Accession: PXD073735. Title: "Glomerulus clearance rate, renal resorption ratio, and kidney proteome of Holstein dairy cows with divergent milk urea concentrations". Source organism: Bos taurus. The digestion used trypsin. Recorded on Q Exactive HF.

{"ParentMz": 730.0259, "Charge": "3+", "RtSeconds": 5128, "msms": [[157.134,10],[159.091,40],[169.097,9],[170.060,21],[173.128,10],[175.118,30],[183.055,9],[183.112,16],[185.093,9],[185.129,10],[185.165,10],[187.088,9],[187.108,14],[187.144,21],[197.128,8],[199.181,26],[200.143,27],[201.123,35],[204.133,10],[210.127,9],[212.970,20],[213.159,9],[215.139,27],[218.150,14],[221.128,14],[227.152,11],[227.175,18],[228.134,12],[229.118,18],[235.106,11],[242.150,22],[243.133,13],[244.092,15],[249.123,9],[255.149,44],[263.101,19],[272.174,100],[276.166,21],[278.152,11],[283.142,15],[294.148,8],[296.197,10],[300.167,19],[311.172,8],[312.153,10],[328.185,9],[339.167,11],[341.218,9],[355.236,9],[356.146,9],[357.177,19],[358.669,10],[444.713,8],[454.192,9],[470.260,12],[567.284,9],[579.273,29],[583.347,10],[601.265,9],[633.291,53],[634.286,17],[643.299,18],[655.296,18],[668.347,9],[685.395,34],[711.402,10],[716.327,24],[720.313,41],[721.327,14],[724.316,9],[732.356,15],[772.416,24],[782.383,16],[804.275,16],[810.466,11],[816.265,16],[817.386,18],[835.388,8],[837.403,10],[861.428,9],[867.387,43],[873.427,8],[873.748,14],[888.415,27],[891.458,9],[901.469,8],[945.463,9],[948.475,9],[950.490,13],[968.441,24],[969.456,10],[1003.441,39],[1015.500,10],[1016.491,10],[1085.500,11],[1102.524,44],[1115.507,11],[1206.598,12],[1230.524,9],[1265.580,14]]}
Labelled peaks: y(1) +R = 175.118; y(2) +T = 276.166; y(5) +SSE = 579.273; y(6) +H = 716.327; y(6)++ = 358.669; y(7) +T = 817.386; y(8) +A = 888.415; y(8)++ = 444.713; y(9) +D = 1003.441; y(10) +V = 1102.524; y(11) +Y = 1265.580; y(11)++ = 633.291; y(19)++ = 1016.491; y(10)-NH3 = 1085.500
Suggested sequence: GVHIIAGAGFYVDATHSSETR
P(correct): 0.98
Theoretical neutral mass: 2187.0709 Da
Cleavages seen: 10 of 20
Species: Bos taurus
Observed mass: 2187.056 Da
Peptide ends: one end was not made by the enzyme
Stretches of unproven order: G1-V2, H3-F10, S17-E19
Probable co-eluting peptide: ILENIQVFDFTFSPEEMK (3+, m/z 729.69): b(2) = 227.175; y(2) = 278.152; b(4) = 470.260; b(5) = 583.347; b(6) = 711.402; b(7) = 810.466; y(7) = 867.387; y(8) = 968.441; y(9) = 1115.507